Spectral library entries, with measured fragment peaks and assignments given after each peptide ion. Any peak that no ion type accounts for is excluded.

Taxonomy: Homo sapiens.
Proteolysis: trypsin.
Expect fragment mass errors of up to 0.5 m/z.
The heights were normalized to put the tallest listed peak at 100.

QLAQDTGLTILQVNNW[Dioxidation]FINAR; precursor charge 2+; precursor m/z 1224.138
538.4 <9> "b5-H2O",
539.2 <16> "b5-NH3",
620.3 <16> "y5",
639.6 <14> "b6-H2O",
640.5 <17> "b6-NH3",
838.5 <25> "y6",
1041.6 <13> "b10",
1066.5 <87> "y8",
1067.4 <30> "y8 M+1",
1103.7 <19> "y19++",
1137.6 <22> "b11-NH3",
1165.7 <65> "y9",
1166.8 <16> "y9 M+1",
1293.7 <45> "y10",
1294.7 <23> "y10 M+1",
1381.8 <23> "b13",
1383.0 <18> "b13 M+1",
1406.8 <100> "y11",
1407.7 <33> "y11 M+1",
1620.8 <62> "y13",
1892.2 <30> "y16"
How sure: 90%